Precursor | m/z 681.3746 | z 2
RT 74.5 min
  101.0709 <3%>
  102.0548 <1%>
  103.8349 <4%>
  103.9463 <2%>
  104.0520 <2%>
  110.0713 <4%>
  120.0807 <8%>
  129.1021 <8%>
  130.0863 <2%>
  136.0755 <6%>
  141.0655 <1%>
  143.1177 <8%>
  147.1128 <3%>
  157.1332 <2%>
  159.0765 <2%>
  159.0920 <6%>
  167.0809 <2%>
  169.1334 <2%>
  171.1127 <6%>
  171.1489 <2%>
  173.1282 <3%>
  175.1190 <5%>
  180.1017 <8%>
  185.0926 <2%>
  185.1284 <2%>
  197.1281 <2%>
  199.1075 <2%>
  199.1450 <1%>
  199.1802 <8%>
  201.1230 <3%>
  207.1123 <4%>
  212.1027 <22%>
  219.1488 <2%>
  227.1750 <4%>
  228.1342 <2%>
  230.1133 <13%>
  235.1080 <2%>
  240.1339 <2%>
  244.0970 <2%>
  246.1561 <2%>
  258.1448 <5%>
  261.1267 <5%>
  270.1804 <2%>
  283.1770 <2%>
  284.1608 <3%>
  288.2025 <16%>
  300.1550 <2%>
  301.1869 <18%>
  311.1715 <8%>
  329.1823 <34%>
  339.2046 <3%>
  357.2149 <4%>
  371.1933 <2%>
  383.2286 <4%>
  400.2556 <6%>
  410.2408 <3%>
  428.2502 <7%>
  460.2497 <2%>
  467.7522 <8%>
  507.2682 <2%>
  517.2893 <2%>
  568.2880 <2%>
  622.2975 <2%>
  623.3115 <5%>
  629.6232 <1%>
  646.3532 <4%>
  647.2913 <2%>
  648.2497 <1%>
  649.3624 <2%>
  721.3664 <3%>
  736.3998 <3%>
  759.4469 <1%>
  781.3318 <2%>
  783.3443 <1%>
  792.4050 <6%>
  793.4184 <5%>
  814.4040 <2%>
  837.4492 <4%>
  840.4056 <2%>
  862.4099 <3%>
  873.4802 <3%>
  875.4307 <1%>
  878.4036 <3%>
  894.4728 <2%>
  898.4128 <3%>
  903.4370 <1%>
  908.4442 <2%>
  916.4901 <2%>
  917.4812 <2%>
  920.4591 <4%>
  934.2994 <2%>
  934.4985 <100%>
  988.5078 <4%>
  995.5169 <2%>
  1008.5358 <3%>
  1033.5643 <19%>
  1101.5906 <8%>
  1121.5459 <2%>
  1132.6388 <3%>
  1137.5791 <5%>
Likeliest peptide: ASAVVPTLYGDIR
Match probability: 0.99
Close rivals: none
Modifications: none
Molecular formula: C61H100N16O19
Calculated monoisotopic mass: 1360.7351 Da
Mass error: -0.3 ppm
Intensity explained: 62%
Order taken from the database: A1-S2, G10-D11
Peak annotations: 175.1190 = y1 +R, 288.2025 = y2 +I, 460.2497 = y4 +GD, 623.3115 = y5 +Y, 736.3998 = y6 +L, 837.4492 = y7 +T, 934.4985 = y8 +P, 467.7522 = y8^2+, 1033.5643 = y9 +V, 517.2893 = y9^2+, 1132.6388 = y10 +V, 159.0765 = b2 +AS, 230.1133 = b3 +A, 329.1823 = b4 +V, 428.2502 = b5 +V, 916.4901 = y8-H2O, 917.4812 = y8-NH3, 141.0655 = b2-H2O, 212.1027 = b3-H2O, 311.1715 = b4-H2O, 410.2408 = b5-H2O, 301.1869 = a4, 400.2556 = a5, 143.1177 = int AV-CO, 169.1334 = int VP-CO, 171.1127 = int AV, 171.1489 = int VV-CO, 197.1281 = int VP, 199.1075 = int PT, 199.1450 = int VV, 240.1339 = int SAV-H2O, 258.1448 = int SAV, 270.1804 = int AVV, 357.2149 = int SAVV, 136.0755 = imm. Y

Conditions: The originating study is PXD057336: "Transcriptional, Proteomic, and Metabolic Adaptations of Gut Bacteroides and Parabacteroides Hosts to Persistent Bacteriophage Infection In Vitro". Proteins were subjected to digestion with trypsin. Peptides were fragmented with HCD and the spectra were recorded on Orbitrap Exploris 480.